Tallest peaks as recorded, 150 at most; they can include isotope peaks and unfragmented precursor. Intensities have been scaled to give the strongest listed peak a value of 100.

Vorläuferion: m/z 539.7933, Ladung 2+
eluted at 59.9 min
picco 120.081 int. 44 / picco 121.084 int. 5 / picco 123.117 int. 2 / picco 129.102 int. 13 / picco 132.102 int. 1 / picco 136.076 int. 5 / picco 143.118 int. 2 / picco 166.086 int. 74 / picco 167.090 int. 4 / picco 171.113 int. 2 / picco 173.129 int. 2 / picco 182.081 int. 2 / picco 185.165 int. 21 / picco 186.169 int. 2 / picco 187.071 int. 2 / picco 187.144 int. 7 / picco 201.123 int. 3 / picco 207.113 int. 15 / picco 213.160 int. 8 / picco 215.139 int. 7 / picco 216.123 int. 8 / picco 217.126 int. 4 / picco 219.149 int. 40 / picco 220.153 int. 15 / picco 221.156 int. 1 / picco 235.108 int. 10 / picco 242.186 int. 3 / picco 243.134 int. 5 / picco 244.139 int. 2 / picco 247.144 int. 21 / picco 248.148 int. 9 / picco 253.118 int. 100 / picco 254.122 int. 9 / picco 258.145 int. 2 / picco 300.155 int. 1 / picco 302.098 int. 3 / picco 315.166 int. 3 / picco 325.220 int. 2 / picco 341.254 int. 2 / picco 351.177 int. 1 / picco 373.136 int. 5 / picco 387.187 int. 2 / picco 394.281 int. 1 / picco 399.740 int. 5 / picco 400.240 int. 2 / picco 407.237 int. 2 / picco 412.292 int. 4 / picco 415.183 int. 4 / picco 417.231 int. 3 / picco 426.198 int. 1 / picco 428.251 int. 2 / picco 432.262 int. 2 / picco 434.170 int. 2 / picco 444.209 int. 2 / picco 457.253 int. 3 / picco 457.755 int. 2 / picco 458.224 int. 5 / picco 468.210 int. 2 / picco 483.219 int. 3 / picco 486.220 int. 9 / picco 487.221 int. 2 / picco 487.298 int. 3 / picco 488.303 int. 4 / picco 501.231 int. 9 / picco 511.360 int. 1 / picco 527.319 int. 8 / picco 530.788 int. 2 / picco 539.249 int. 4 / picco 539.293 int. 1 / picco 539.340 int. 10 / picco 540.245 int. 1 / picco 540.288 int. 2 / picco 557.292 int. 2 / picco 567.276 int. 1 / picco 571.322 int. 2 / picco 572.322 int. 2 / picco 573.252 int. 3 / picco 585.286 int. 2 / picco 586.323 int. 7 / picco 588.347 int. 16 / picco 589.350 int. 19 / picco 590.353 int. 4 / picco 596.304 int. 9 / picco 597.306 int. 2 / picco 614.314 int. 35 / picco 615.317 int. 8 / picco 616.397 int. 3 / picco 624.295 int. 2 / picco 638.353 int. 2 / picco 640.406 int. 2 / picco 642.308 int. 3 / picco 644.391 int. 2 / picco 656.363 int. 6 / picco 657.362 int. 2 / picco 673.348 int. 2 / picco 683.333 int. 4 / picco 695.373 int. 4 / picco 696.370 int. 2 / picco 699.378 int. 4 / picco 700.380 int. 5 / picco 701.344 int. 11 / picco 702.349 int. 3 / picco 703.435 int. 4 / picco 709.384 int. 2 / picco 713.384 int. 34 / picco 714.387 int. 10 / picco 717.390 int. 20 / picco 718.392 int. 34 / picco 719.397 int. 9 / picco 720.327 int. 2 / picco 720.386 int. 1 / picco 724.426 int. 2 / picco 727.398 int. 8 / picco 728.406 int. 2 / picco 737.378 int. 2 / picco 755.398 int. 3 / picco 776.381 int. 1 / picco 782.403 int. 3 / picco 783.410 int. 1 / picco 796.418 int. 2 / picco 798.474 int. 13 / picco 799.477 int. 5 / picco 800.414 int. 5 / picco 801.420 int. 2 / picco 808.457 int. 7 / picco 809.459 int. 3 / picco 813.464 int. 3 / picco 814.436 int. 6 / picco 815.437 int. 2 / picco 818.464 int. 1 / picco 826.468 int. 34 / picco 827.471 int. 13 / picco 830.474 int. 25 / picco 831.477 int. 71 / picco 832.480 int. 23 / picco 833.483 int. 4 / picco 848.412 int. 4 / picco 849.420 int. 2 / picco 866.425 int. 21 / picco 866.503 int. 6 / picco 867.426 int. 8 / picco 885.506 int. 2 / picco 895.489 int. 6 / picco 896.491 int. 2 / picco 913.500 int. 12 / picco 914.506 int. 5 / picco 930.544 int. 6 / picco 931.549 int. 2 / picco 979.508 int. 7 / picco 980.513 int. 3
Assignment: VLKADEGISF - 99%
Theoretical neutral mass: 1077.5706 Da
Share of listed intensity explained: 46%
Cleavages seen: 9 of 9
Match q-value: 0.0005
Source protein: Peroxiredoxin-1 (PRDX1, Q06830)
Location: 118-127
Neutral mass: 1077.572 Da
Order not fixed by the main ion series: none
Identified fragments: 120.08 = imm F; 121.08 = imm F isotope; 143.12 = internal-GI-CO; 166.09 = y1; 167.09 = y1 isotope; 171.11 = internal-GI; 173.13 = internal-IS-CO; 185.17 = a2; 186.17 = a2 isotope; 187.07 = internal-AD; 201.12 = internal-IS; 213.16 = b2; 235.11 = y2-H2O; 242.19 = internal-LK; 253.12 = y2; 254.12 = y2 isotope; 258.15 = internal-GIS; 300.16 = internal-EGI; 302.10 = internal-DEG; 315.17 = internal-KAD; 341.25 = b3; 373.14 = internal-ADEG; 387.19 = internal-EGIS; 394.28 = b4-H2O; 412.29 = b4; 415.18 = internal-DEGI; 428.25 = internal-LKAD; 444.21 = internal-KADE; 457.25 = b9^2; 457.76 = b9^2 isotope; 527.32 = b5; 530.79 = precursor-H2O^2; 638.35 = b6-H2O; 656.36 = b6; 657.36 = b6 isotope; 695.37 = b7-H2O; 713.38 = b7; 714.39 = b7 isotope; 720.33 = y7-H2O; 798.47 = a8; 799.48 = a8 isotope; 808.46 = b8-H2O; 809.46 = b8-H2O isotope; 826.47 = b8; 827.47 = b8 isotope; 848.41 = y8-H2O; 849.42 = y8-H2O isotope; 866.43 = y8; 867.43 = y8 isotope; 885.51 = a9; 895.49 = b9-H2O; 896.49 = b9-H2O isotope; 913.50 = b9; 914.51 = b9 isotope; 979.51 = y9; 980.51 = y9 isotope
Looks chimeric with: FVIETARQL, 2+, precursor 538.81. Ions: 132.10 = y1; 247.14 = b2; 487.30 = y4; 588.35 = y5; 717.39 = y6; 830.47 = y7

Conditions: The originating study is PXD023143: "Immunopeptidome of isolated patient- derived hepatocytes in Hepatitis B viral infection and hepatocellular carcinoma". The sample material stems from Homo sapiens. Experimental condition: extract: HLA-I bound peptides (immunoprecipitation). The peptides were not produced by a protease digestion step. Instrument: Orbitrap Fusion Lumos, HCD.